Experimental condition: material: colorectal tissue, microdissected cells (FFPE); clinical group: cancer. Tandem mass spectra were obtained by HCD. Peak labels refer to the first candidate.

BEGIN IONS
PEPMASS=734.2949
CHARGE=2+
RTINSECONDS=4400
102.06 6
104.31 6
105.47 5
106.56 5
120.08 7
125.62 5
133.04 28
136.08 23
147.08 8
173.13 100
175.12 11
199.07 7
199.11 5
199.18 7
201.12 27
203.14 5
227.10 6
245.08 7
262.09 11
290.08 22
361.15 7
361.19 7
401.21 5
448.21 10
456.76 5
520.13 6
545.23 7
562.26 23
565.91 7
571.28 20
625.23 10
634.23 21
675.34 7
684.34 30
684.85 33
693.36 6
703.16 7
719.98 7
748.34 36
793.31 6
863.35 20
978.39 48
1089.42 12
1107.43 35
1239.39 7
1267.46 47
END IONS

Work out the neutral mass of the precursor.
A neutral mass of 1466.575 Da follows from (m/z − 1.00728) × 2.

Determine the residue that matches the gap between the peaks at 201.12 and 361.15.
The peaks are 160.03 apart, matching cysteine (C) with carbamidomethylation with residue mass 160.03.

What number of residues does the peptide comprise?
Length: 12 residues.

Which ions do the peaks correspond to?
y1 +R at 175.12 | y3 +GE at 361.19 | y4 +S at 448.21 | y5 +N at 562.26 | y6 +W at 748.34 | y7 +D at 863.35 | y8 +D at 978.39 | y9 +E at 1107.43 | y10 +C[Carbamidomethyl] at 1267.46 | y10^2 at 634.23 | b2 +SI at 201.12 | b3 +C[Carbamidomethyl] at 361.15 | y5-NH3 at 545.23 | y9-H2O at 1089.42 | y10-H2O^2 at 625.23 | a2 at 173.13 | int ED at 245.08 | int C[Carbamidomethyl]E-CO at 262.09 | int C[Carbamidomethyl]E at 290.08 | imm E at 102.06 | imm C(cam) at 133.04

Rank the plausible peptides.
1. SIC[Carbamidomethyl]EDDWNSGER (firm, 99%)